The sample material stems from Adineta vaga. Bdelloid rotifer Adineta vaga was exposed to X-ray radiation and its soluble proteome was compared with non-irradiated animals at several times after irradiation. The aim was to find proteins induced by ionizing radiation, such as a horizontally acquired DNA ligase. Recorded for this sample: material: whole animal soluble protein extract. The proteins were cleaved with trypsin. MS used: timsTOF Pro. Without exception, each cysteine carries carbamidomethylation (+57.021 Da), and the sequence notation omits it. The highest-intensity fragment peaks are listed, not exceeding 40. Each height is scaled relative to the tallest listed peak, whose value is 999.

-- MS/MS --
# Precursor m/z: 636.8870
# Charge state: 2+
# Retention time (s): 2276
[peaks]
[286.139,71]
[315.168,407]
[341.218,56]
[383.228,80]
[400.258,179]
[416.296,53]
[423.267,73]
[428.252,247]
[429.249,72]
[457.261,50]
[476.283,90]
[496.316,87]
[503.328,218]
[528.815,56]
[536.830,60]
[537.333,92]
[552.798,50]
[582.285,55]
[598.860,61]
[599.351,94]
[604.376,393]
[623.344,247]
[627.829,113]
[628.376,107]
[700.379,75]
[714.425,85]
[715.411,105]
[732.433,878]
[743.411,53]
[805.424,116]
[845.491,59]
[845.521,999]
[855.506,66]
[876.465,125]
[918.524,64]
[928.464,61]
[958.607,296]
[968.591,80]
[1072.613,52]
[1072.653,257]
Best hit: SLNIIQTSLKR
Estimated probability: 99%
Runners-up: none
Calculated mass: 1271.7561 Da
Error: +2.6 ppm
Matched intensity: 69%
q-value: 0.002
Precursor neutral mass: 1271.759 Da
Identified fragments: y3 = 416.30 | y4 = 503.33 | y5 = 604.38 | y6 = 732.43 | y7 = 845.52 | y7++ = 423.27 | y8 = 958.61 | y9 = 1072.65 | y9++ = 536.83 | b3 = 315.17 | b4 = 428.25 | y6-H2O = 714.43 | y6-NH3 = 715.41 | a4 = 400.26 | precursor-NH3++ = 628.38 | int LNI = 341.22